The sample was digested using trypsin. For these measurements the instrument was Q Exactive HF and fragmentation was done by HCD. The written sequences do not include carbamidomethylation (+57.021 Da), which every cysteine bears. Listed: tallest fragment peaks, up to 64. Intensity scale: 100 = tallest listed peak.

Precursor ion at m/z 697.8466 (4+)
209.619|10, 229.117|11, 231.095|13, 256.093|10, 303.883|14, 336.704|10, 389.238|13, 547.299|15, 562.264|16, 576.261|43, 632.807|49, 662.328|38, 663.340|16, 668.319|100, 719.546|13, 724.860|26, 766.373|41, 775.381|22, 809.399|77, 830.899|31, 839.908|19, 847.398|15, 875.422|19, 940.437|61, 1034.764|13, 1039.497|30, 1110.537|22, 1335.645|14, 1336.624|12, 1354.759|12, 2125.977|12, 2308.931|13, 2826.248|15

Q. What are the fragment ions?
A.
  389.24 y(3)
  547.30 y(5)
  662.33 y(6)
  809.40 y(7)
  940.44 y(8)
  1039.50 y(9)
  1110.54 y(10)
  229.12 b(2)
  576.26 b(11)²⁺
  632.81 b(12)²⁺
  1335.65 b(13)
  668.32 b(13)²⁺
  724.86 b(14)²⁺
  775.38 b(15)²⁺
  839.91 b(16)²⁺
  875.42 b(17)²⁺
  766.37 b(15)-H2O²⁺
  830.90 b(16)-H2O²⁺
  231.10 TE internal

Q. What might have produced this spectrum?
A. IDQGHHAGTAYLALTEAVMFDSAIEK
Probability correct: 0.99
Competing matches: none

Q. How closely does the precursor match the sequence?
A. Calculation gives m/z 697.8457, hence an error of +1.3 ppm.

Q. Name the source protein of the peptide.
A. Alkaline phosphatase (Alpi, F8VPQ6, Mus musculus), residues 335 to 360.